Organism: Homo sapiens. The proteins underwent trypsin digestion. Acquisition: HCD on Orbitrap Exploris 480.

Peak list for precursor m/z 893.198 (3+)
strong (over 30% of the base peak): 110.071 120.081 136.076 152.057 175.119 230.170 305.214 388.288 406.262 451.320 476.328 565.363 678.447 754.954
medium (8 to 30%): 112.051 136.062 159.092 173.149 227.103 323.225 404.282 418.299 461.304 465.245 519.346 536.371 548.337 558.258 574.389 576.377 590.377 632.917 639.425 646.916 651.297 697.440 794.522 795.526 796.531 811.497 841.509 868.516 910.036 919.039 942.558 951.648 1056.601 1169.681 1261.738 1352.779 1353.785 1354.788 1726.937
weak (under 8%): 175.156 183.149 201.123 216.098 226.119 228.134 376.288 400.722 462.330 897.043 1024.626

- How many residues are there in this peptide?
  The peptide is 15 residues long.

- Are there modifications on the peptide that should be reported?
  Yes, as follows: a TMTpro tag on the N-terminus, a TMTpro tag on K3 and a TMTpro tag on K15.

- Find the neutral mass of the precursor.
  2676.572 Da. Working: subtract the proton mass 1.00728 from the m/z, then multiply by 3.

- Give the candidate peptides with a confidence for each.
  [TMTpro]-TIK[TMTpro]PMLTDLNTYLNK[TMTpro]
Confidence: near certain, 99%

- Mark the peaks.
  y2 565.363, cleaved tag 305.214, y1 451.320, b8++ 754.954, y3 678.447, b1 406.262, b3++ 476.328, immonium Y 136.076, b3 951.648, b2 519.346, y4 841.509, b10++ 868.516, b5++ 590.377, b6++ 646.916, y5 942.558, b11-H2O++ 910.036, y6 1056.601, b9++ 811.497, y12 1726.937, y7 1169.681, y2-NH3 548.337, int PMLTD 558.258, b11++ 919.039, b7++ 697.440, int LN 228.134, int NT 216.098

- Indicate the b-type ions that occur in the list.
  b1, b2, b3, b5, b6, b7, b8, b9, b10 and b11.